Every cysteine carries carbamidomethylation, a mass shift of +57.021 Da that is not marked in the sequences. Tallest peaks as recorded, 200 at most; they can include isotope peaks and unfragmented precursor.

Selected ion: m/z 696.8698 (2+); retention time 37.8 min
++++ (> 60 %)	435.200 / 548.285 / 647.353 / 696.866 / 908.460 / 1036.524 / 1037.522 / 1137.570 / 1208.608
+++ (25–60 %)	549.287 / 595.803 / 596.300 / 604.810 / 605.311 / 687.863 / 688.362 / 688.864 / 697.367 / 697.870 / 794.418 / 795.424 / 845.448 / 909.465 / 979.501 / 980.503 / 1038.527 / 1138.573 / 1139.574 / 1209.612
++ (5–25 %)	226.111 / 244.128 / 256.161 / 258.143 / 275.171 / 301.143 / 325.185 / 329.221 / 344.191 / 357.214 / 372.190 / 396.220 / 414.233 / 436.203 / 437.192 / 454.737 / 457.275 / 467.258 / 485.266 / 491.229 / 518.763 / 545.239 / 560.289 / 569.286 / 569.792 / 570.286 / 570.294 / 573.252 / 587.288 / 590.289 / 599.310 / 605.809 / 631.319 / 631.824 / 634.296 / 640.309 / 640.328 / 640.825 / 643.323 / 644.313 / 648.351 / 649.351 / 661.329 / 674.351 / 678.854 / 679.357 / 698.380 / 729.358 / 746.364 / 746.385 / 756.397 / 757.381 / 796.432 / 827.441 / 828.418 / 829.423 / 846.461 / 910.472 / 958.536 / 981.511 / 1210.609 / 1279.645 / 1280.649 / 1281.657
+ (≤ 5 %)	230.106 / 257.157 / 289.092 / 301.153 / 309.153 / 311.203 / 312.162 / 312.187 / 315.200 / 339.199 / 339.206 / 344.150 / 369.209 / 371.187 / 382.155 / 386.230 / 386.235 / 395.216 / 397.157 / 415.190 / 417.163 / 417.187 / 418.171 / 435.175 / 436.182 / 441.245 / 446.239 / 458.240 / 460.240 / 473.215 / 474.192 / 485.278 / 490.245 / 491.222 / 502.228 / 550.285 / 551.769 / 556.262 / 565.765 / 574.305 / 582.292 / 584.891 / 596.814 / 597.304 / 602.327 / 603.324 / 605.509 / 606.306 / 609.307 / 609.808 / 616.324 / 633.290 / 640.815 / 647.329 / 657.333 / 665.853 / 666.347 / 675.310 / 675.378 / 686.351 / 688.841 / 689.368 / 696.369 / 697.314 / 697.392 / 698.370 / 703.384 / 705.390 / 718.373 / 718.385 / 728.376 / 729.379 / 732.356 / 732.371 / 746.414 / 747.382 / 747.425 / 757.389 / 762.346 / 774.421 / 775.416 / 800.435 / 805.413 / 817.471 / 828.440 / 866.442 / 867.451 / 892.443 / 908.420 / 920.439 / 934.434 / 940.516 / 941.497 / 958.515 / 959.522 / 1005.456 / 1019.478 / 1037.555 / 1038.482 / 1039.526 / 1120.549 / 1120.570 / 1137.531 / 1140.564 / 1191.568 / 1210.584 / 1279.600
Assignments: 275.17 y_2, 435.20 y_3, 548.29 y_4, 647.35 y_5, 794.42 y_6, 908.46 y_7, 454.74 y_7++, 979.50 y_8, 490.25 y_8++, 1036.52 y_9, 518.76 y_9++, 1137.57 y_10, 569.29 y_10++, 1208.61 y_11, 604.81 y_11++, 1279.65 y_12, 640.33 y_12++, 256.16 b_3, 357.21 b_4, 414.23 b_5, 485.27 b_6, 599.31 b_7, 746.39 b_8, 845.45 b_9, 958.54 b_10, 258.14 y_2-NH3, 417.19 y_3-H2O, 418.17 y_3-NH3, 1120.55 y_10-NH3, 560.29 y_10-H2O++, 1191.57 y_11-NH3, 595.80 y_11-H2O++, 631.32 y_12-H2O++, 339.21 b_4-H2O, 396.22 b_5-H2O, 467.26 b_6-H2O, 582.29 b_7-NH3, 728.38 b_8-H2O, 729.36 b_8-NH3, 827.44 b_9-H2O, 828.42 b_9-NH3, 940.52 b_10-H2O, 941.50 b_10-NH3, 457.28 a_6, 718.39 a_8, 687.86 prec-H2O++, 696.87 prec++, 244.13 internal-AAT, 436.20 y_3 isotope, 549.29 y_4 isotope, 550.29 y_4 2nd isotope, 569.79 y_10++ isotope, 570.29 y_10++ 2nd isotope, 596.30 y_11-H2O++ isotope, 605.31 y_11++ isotope, 605.81 y_11++ 2nd isotope, 606.31 y_11++ 3rd isotope, 631.82 y_12-H2O++ isotope, 640.83 y_12++ isotope, 648.35 y_5 isotope, 649.35 y_5 2nd isotope, 688.36 prec-H2O++ isotope, 688.86 prec-H2O++ 2nd isotope, 689.37 prec-H2O++ 3rd isotope, 697.37 prec++ isotope, 697.87 prec++ 2nd isotope, 698.37 prec++ 3rd isotope, 729.38 b_8-H2O isotope, 795.42 y_6 isotope, 796.43 y_6 2nd isotope, 828.44 b_9-H2O isotope, 829.42 b_9-NH3 isotope, 909.47 y_7 isotope, 910.47 y_7 2nd isotope, 980.50 y_8 isotope, 981.51 y_8 2nd isotope, 1037.52 y_9 isotope, 1038.53 y_9 2nd isotope, 1039.53 y_9 3rd isotope, 1138.57 y_10 isotope, 1139.57 y_10 2nd isotope, 1209.61 y_11 isotope, 1210.61 y_11 2nd isotope, 1280.65 y_12 isotope, 1281.66 y_12 2nd isotope
Candidate peptides:
1. IAATGANFVICQK [99%]
Mods: only the fixed ones
Theoretical neutral mass: 1391.7231 Da
Backbone bonds with an ion: 11 of 12
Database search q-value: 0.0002
From protein: Thermosome subunit alpha (NEF87_003649, A0ABY6HV21)
Stretches of unproven order: Q12-K13

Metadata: The sample analysed here came from Candidatus Lokiarchaeum ossiferum. Sample conditions: material: formaldehyde-crosslinked cell lysate; treatment: IgG beads (control); extract: immunoprecipitation, on-bead digest. The protease used was trypsin. Measurements were performed with timsTOF HT as the instrument.